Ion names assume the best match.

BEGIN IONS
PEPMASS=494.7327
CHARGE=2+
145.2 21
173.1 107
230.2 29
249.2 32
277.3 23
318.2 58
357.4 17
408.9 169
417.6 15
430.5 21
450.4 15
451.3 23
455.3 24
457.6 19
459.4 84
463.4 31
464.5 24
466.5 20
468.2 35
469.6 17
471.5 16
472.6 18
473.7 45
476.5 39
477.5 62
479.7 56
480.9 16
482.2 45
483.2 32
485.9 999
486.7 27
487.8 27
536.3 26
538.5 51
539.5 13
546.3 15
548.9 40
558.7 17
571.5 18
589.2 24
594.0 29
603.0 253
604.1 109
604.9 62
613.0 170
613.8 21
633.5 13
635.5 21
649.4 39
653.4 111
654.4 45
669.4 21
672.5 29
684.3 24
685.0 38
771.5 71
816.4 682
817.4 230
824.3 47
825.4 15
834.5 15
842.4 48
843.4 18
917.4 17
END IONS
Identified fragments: 538.5: y4 | 653.4: y5 | 816.4: y6 | 408.9: y6(2+) | 459.4: y7(2+) | 173.1: b2 | 451.3: b4 | 842.4: b7 | 824.3: b7-18 | 145.2: a2 | 485.9: parent-18(2+) | 539.5: y4+i | 654.4: y5+i | 817.4: y6+i | 825.4: b7-18+i | 843.4: b7+i
Matches:
1. ATYDEYVK, 99%
Mods: none
Chemical formula: C45H65N9O16
Calculated monoisotopic mass: 987.4549 Da
Precursor mass error: -4.1 ppm
Intensity explained: 59%
Cleavages seen: 5 of 7
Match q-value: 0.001
Neutral mass: 987.451 Da
Residues whose order the peaks leave open: E5-V7

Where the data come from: The sample was sourced from Magallana gigas. Recorded for this sample: material: gill mitochondria; extract: phosphoprotein-enriched mitochondrial proteins. enzyme=trypsin. Fragment tolerance: 0.5 m/z.